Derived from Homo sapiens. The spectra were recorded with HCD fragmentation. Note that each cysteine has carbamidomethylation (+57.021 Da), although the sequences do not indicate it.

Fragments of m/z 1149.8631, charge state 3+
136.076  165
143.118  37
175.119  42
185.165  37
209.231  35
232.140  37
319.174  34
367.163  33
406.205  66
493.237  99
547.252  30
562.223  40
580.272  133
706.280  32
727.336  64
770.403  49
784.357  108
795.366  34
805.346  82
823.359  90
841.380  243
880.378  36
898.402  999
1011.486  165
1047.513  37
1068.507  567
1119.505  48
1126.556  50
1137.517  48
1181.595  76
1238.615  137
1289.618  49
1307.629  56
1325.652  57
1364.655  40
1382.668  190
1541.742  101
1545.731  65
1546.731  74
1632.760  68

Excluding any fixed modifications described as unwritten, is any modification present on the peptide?
No, none.

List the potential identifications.
SSGYGGASGVGSGLGLGGGSSYSYGSGLGIGGGFSSSSGR
Probability: 99%

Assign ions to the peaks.
imm Y	136.076
y1	175.119
y2	232.140
y3	319.174
y4	406.205
y5	493.237
b7-H2O	562.223
y6	580.272
b9-H2O	706.280
y7	727.336
y8	784.357
a10	795.366
b10-H2O	805.346
b10	823.359
y9	841.380
b11	880.378
y10	898.402
y11	1011.486
y12	1068.507
b14-H2O	1119.505
b14	1137.517
y13	1181.595
y14	1238.615
b16-H2O	1289.618
b16	1307.629
y15	1325.652
b17	1364.655
y16	1382.668
y17	1545.731
y17 isotope	1546.731
y18	1632.760